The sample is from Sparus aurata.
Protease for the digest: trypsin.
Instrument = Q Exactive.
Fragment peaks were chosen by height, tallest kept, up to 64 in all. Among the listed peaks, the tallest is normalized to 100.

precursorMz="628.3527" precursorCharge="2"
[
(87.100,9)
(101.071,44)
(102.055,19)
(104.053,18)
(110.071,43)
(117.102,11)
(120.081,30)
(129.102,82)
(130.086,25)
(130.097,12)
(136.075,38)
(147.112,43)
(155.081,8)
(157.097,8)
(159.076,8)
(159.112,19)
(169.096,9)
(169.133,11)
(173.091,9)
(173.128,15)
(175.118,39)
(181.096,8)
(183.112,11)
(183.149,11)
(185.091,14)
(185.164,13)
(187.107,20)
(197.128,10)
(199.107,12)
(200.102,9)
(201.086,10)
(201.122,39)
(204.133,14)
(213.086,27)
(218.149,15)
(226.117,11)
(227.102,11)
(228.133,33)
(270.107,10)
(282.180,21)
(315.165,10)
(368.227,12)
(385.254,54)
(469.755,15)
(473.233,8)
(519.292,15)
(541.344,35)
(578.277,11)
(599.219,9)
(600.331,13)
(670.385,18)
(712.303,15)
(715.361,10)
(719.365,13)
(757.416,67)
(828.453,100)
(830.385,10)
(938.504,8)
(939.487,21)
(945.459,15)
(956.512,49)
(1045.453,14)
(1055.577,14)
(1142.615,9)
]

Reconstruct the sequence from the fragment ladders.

At charge 2+, a precursor m/z of 628.3527 gives a neutral mass of 1254.691 Da.

Beginning at water plus a proton (19.018), read the y ions from the C-terminus:
y1 175.118: +156.100 = R
y3 385.254: +210.136 = perhaps L/I + P (order unknown)
y(n) 541.344: +156.090 = perhaps R, or G + V (order unknown)
y(n) 670.385: +129.041 = E
y(n) 757.416: +87.031 = S
y(n) 828.453: +71.037 = A
y(n) 956.512: +128.059 = Q
y(n) 1055.577: +99.065 = V
y(n) 1142.615: +87.038 = S
Delta mass, final y ion to intact peptide (MH+): 113.08 = L/I

With a proton (1.007) as the starting point, the b ladder from the N-terminus reads:
b2 201.122: +200.115 = perhaps L/I + S, or T + V (order unknown)
b(n) 715.361: +514.239 = a stretch of undetermined residues

These steps get as far as LSVQASE<156.090><210.136>R, leaving the gaps open. Leu and Ile weigh the same, so both are written L.

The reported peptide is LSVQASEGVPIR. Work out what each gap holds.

156.090 = GV (calculated 156.090)
210.136 = PI (calculated 210.137)
Total: 1254.693 Da calculated, 1254.691 Da from the precursor.

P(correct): 0.99
What each peak is:
101.071,Imm-Q
102.055,Imm-E
129.102,int. GV-28
157.097,int. GV
159.076,int. AS
159.112,int. SV-28
169.096,int. SV-18
169.133,int. VP-28
173.128,a2
175.118,y1
183.112,b2-18
187.107,int. SV
197.128,int. VP
200.102,int. QA
201.122,b2
228.133,int. VQ
282.180,b3-18
315.165,int. SVQ
368.227,y3-17
385.254,y3
469.755,y9-18^2
519.292,y10-18^2
541.344,y5
670.385,y6
715.361,b7
757.416,y7
828.453,y8
938.504,y9-18
939.487,y9-17
956.512,y9
1055.577,y10
1142.615,y11